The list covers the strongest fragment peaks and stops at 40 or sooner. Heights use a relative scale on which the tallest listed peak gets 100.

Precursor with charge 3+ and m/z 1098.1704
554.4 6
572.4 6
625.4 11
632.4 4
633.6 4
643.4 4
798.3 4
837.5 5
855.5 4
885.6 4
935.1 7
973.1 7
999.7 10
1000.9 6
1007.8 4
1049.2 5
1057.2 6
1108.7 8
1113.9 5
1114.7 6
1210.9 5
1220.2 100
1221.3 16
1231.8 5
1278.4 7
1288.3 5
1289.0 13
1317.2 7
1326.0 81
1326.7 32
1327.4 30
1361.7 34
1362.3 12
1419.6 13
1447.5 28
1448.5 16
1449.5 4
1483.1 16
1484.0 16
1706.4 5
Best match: LGSAAGDAPDPDEVEVARGAPETPGWDAVRDDG
Confidence: 90%
PTMs: none; Molecular formula: C138H210N40O54; Calculated monoisotopic mass: 3291.4916 Da; Observed mass: 3291.489 Da
Peak labels:
554.4 6 unknown
572.4 6 b7
625.4 11 b8-H2O
632.4 4 y6
633.6 4 unknown
643.4 4 b8
798.3 4 unknown
837.5 5 unknown
855.5 4 b10
885.6 4 y17++
935.1 7 y18++
973.1 7 unknown
999.7 10 y19++
1000.9 6 unknown
1007.8 4 unknown
1049.2 5 y20++
1057.2 6 unknown
1108.7 8 unknown
1113.9 5 y21++
1114.7 6 unknown
1210.9 5 unknown
1220.2 100 unknown
1221.3 16 unknown
1231.8 5 unknown
1278.4 7 unknown
1288.3 5 unknown
1289.0 13 unknown
1317.2 7 unknown
1326.0 81 y25++
1326.7 32 unknown
1327.4 30 unknown
1361.7 34 unknown
1362.3 12 unknown
1419.6 13 unknown
1447.5 28 y28++
1448.5 16 unknown
1449.5 4 unknown
1483.1 16 y29++
1484.0 16 unknown
1706.4 5 unknown

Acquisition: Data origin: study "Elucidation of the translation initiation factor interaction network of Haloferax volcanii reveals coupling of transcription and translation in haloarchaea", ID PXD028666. The analysed material came from Haloferax volcanii. The sample: material: cytoplasmic extract, nickel affinity eluate; extract: His6-tag co-affinity isolation, tryptic digest. The digestion used trypsin. Fragmentation by CID; spectra measured on LTQ Orbitrap Velos. Fragments were measured at unit resolution, so match them within 0.5 m/z.